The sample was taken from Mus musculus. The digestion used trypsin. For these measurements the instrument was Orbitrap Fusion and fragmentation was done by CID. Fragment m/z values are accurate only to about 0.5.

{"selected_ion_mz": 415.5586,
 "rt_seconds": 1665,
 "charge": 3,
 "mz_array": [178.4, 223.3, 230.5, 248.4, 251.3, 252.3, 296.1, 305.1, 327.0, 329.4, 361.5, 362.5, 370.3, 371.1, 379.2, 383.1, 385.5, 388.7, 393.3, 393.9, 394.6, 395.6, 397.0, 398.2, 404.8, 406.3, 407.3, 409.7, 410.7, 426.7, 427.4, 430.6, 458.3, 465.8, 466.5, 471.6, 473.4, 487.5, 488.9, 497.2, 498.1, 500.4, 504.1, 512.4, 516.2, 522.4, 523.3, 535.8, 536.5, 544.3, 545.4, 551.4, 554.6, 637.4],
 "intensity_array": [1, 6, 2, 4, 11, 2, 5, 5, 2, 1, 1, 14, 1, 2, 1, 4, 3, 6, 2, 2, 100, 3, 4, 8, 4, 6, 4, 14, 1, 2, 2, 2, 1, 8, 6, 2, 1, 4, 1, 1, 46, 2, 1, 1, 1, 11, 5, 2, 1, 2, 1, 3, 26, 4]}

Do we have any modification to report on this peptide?
Yes (a TMT 6/10/11-plex tag on K3 and oxidation on M6).

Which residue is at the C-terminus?
R (arginine).

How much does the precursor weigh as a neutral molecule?
1243.654 Da, from (m/z − 1.00728) × 3.

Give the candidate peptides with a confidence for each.
HLK(+229.16)DEM(+15.99)AR
Probability correct: 0.99
Alternative assignments: n/a

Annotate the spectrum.
223.3 = a2+, 251.3 = b2+, 362.5 = b4++, 409.7 = prec-H2O+++, 498.1 = y6++, 522.4 = y4+, 523.3 = y4+ M+1, 554.6 = y7++, 637.4 = y5+